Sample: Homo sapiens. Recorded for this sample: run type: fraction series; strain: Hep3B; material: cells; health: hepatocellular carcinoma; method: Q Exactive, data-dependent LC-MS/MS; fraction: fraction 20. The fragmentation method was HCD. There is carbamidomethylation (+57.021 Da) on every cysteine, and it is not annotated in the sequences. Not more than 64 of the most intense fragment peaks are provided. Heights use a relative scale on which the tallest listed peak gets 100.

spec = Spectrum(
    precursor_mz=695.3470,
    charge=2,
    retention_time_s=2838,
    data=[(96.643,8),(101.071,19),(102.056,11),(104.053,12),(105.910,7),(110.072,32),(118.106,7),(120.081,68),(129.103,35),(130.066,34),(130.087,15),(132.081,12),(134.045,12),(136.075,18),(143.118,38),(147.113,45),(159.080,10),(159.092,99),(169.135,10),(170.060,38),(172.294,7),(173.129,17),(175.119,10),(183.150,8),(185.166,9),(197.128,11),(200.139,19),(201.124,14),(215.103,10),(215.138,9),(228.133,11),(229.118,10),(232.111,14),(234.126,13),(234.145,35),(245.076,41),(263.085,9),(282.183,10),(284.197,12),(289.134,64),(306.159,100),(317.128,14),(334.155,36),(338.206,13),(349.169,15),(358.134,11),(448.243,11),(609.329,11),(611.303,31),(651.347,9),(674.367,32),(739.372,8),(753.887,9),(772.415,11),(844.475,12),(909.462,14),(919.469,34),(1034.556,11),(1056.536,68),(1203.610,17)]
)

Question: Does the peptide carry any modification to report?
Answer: No, none to report.

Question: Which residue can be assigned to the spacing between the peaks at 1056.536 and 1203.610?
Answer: Gap 147.074: phenylalanine (F), residue mass 147.068.

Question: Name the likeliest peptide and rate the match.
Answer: WFFGLQYVDSK
Reliability: high, 99%

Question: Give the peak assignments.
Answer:
306.159 y5²⁺
159.092 imm. W
120.081 imm. F
1056.536 y9
147.113 y1
334.155 b2
129.103 y1-H2O
234.145 y2
611.303 y5
101.071 imm. Q
136.075 imm. Y
1203.610 y10
130.087 y1-NH3
349.169 y3
909.462 y8
448.243 y4
215.103 int(VD)
739.372 y6

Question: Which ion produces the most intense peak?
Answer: m/z 306.159 is labelled y5²⁺, which refers to the last 5 residues (YVDSK), charge 2+.